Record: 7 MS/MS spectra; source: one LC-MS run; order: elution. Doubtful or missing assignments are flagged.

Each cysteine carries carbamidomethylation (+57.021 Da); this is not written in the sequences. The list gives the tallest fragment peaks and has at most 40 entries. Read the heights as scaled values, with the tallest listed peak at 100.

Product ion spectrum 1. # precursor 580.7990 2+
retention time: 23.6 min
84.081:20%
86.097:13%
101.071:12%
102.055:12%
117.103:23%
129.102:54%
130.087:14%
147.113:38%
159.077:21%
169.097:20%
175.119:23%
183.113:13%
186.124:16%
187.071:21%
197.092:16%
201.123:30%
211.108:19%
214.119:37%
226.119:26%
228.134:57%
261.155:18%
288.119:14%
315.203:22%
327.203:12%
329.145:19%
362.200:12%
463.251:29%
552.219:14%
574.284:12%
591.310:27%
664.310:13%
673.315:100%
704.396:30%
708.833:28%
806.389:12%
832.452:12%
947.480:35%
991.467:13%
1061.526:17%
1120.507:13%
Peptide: VNDQLQTTNK [0.99]
Elemental formula: C47H81N15O19 | Calculated mass: 1159.5833 Da | Protein match: Mercuric reductase A (Esi_0098_0083, D7G9I3) | Measured neutral mass: 1159.583 Da
Ion assignments:
ion	m/z
imm K-NH3	84.08
imm L/I	86.10
imm Q	101.07
y1-H2O	129.10
y1-NH3	130.09
y1	147.11
a2	186.12
b2-NH3	197.09
b2	214.12
y2	261.16
b3	329.15
y3	362.20
y4	463.25
y5-NH3	574.28
y5	591.31
y6	704.40
y7	832.45
y8	947.48
y9	1061.53

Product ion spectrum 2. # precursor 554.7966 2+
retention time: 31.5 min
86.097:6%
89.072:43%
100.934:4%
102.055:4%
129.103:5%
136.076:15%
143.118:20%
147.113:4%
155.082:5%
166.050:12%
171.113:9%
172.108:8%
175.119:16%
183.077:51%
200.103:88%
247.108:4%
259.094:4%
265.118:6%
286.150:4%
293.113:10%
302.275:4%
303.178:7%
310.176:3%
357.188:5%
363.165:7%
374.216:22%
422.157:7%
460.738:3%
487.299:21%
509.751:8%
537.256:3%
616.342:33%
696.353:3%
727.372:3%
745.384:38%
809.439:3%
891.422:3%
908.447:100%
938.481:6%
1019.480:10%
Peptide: GIELEKEYK [0.90]
Elemental formula: C50H81N11O17 | Calculated mass: 1107.5812 Da | Protein match: Uncharacterized protein (Esi_0474_0004, D7G2F4) | Measured neutral mass: 1107.579 Da
Ion assignments:
ion	m/z
imm L/I	86.10
imm E	102.06
y1-H2O	129.10
imm Y	136.08
a2	143.12
y1	147.11
b2	171.11
y2	310.18
y7-H2O^2+	460.74
y5	696.35
y6	809.44
y7	938.48
Likely co-fragmented peptide: AQYEEIAQR, charge 2, m/z 554.28; its peaks: y1 175.12, b2 200.10, y2 303.18, b3 363.17, y3 374.22, y4 487.30, y5 616.34, y6 745.38, y7 908.45

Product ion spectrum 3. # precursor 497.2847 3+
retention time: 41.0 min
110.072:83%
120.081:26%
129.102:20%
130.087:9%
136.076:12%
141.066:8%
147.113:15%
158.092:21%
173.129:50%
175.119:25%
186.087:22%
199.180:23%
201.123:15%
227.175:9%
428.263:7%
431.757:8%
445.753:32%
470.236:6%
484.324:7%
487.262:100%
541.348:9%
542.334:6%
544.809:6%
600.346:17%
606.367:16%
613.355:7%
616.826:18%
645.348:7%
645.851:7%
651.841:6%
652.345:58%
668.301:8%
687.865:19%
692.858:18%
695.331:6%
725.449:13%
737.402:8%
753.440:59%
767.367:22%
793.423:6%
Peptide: RPIAPAFHIPSQR [0.90]
Elemental formula: C68H108N22O16 | Calculated mass: 1488.8314 Da | Protein match: Uncharacterized protein (Esi_0395_0011, D7G068) | Measured neutral mass: 1488.832 Da
Ion assignments:
ion	m/z
imm H	110.07
imm F	120.08
y1-NH3	158.09
y1	175.12
b8^2+	445.75
y4-NH3	470.24
y4	487.26
y5	600.35
b6	606.37
a7	725.45
y6	737.40
b7	753.44

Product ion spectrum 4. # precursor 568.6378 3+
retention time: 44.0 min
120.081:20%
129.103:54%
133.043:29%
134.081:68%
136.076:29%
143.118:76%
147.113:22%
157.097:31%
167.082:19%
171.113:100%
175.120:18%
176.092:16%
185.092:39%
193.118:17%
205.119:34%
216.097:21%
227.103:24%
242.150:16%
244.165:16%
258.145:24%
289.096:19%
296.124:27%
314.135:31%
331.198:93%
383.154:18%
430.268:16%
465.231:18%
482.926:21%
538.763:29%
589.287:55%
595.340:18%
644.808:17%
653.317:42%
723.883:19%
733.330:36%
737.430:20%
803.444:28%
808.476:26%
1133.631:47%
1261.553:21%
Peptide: VASPSEPEVAAVHVPSK [0.99]
Elemental formula: C75H122N20O25 | Calculated mass: 1702.8890 Da | Protein match: K Homology domain-containing protein (Esi_0037_0044, D8LLL1) | Measured neutral mass: 1702.892 Da
Ion assignments:
ion	m/z
y1-H2O	129.10
a2	143.12
y1	147.11
y3-H2O^2+	157.10
b2	171.11
int. VAA	242.15
b3	258.15
int. PSE-H2O	296.12
int. PSE	314.14
y3	331.20
y4	430.27
y14^3+	482.93
y14^2+	723.88
y7	737.43
y8	808.48
y11	1133.63

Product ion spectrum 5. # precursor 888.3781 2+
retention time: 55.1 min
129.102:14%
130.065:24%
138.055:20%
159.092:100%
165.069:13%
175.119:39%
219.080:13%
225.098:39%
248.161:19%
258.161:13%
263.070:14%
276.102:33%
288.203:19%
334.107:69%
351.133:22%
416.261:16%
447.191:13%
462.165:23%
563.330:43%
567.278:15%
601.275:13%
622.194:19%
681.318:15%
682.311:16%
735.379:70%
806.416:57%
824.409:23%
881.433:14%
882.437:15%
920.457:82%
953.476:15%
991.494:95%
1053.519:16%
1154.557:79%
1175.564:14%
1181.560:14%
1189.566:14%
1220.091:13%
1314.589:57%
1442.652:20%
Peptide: ADM(ox)QCYANAGDFQLR [0.99]
Elemental formula: C73H110N22O26S2 | Calculated mass: 1774.7403 Da | Protein match: Profilin (PFN1, D8LT76) | Measured neutral mass: 1774.742 Da
Ion assignments:
ion	m/z
y1	175.12
int. DM(ox)	263.07
int. M(ox)Q	276.10
y2	288.20
b3	334.11
y3	416.26
b4	462.17
y4	563.33
b5	622.19
y6	735.38
y7	806.42
y8	920.46
y9	991.49
y10	1154.56
y11	1314.59
y12	1442.65

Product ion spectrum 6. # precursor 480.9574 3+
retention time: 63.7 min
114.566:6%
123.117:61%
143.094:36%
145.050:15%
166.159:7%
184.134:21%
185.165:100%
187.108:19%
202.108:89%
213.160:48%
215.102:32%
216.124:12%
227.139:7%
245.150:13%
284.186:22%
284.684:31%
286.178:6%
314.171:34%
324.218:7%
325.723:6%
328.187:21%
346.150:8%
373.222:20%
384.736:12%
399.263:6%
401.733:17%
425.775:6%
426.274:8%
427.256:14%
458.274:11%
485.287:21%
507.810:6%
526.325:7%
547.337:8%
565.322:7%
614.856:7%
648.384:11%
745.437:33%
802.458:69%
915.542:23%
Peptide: VLVDVLGPTFRPK [0.99]
Elemental formula: C68H113N17O17 | Calculated mass: 1439.8500 Da | Protein match: Uncharacterized protein (Esi_0231_0015, D7FSC2) | Measured neutral mass: 1439.850 Da
Ion assignments:
ion	m/z
a2	185.17
int. VD-CO	187.11
b2	213.16
int. VD	215.10
y2-NH3	227.14
int. VDV	314.17
int. LVD	328.19
y6^2+	373.22
a4	399.26
y7^2+	401.73
b4	427.26
y8^2+	458.27
y9^2+	507.81
b5	526.33
y4	547.34
y10^2+	565.32
y11^2+	614.86
y5	648.38
y6	745.44
y7	802.46
y8	915.54

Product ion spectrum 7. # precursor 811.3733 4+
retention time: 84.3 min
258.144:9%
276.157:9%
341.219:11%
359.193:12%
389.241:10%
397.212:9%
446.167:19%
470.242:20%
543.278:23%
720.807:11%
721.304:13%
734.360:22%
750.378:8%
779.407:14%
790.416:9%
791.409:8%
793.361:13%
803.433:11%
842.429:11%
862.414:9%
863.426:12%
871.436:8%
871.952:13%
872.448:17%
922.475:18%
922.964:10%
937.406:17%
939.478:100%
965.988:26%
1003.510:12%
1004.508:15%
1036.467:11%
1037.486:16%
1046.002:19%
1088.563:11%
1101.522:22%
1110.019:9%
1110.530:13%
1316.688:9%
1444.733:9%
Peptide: NPTNYFAEVEQM(ox)AYAPSNM(ox)IPGIEPSPDK [0.60] / none of these [0.40]
Measured neutral mass: 3241.464 Da
Ion assignments:
ion	m/z
y3	359.19
y9^2+	470.24
y5	543.28
y8	842.43
b8	937.41
y9	939.48
b9	1036.47

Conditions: The sample comes from Ectocarpus siliculosus. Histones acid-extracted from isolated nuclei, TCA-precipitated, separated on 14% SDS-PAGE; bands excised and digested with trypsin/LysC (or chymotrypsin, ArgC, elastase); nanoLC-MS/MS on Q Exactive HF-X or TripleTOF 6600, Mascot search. Recorded for this sample: strain: Ec32; material: histones from isolated nuclei; extract: acid-extracted histones, SDS-PAGE gel band, protease digest. The peptides result from digestion with trypsin. Acquired on Q Exactive HF-X with HCD.